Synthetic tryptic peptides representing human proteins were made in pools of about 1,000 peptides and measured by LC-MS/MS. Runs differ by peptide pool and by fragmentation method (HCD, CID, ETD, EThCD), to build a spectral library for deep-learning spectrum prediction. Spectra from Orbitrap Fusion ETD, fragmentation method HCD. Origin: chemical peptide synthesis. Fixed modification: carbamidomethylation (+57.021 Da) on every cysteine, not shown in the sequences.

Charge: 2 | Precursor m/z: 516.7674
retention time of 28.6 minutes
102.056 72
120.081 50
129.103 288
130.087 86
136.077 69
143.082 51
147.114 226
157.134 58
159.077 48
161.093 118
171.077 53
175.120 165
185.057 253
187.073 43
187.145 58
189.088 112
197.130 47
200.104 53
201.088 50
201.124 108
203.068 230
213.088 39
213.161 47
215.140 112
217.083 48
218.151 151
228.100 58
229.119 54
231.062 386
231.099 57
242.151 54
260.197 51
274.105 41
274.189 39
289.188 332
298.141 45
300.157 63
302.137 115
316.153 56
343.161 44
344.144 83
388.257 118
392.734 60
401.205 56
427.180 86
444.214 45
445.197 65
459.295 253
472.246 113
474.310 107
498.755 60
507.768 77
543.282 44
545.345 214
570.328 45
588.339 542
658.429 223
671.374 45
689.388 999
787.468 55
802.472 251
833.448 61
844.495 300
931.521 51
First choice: DDLTEAVAAK (99%)
Theoretical neutral mass: 1031.5135 Da
Explained intensity: 65%
Bond coverage: 8 of 9
Measured neutral mass: 1031.520 Da
Peptide ends: one end was not made by the enzyme
Stretches of unproven order: none
Fragment ions:
102.056 72 <imm. E>
120.081 50 <?>
129.103 288 <y1-H2O+>
130.087 86 <y1-NH3+>
136.077 69 <?>
143.082 51 <internal AA>
147.114 226 <y1+>
157.134 58 <?>
159.077 48 <?>
161.093 118 <?>
171.077 53 <?>
175.120 165 <?>
185.057 253 <?>
187.073 43 <?>
187.145 58 <internal LT-CO>
189.088 112 <?>
197.130 47 <internal LT-H2O>
200.104 53 <?>
201.088 50 <internal EA>
201.124 108 <y2-NH3+>
203.068 230 <a2+>
213.088 39 <internal TE-H2O>
213.161 47 <?>
215.140 112 <internal LT>
217.083 48 <?>
218.151 151 <y2+>
228.100 58 <?>
229.119 54 <internal DL>
231.062 386 <b2+>
231.099 57 <internal TE>
242.151 54 <internal AVA>
260.197 51 <?>
274.105 41 <?>
274.189 39 <?>
289.188 332 <y3+>
298.141 45 <?>
300.157 63 <internal EAV>
302.137 115 <internal TEA>
316.153 56 <a3+>
343.161 44 <?>
344.144 83 <b3+>
388.257 118 <y4+>
392.734 60 <y8-H2O++>
401.205 56 <internal TEAV>
427.180 86 <?>
444.214 45 <?>
445.197 65 <b4+>
459.295 253 <y5+>
472.246 113 <?>
474.310 107 <?>
498.755 60 <?>
507.768 77 <?>
543.282 44 <?>
545.345 214 <?>
570.328 45 <y6-H2O+>
588.339 542 <y6+>
658.429 223 <?>
671.374 45 <y7-H2O+>
689.388 999 <y7+>
787.468 55 <?>
802.472 251 <y8+>
833.448 61 <?>
844.495 300 <?>
931.521 51 <?>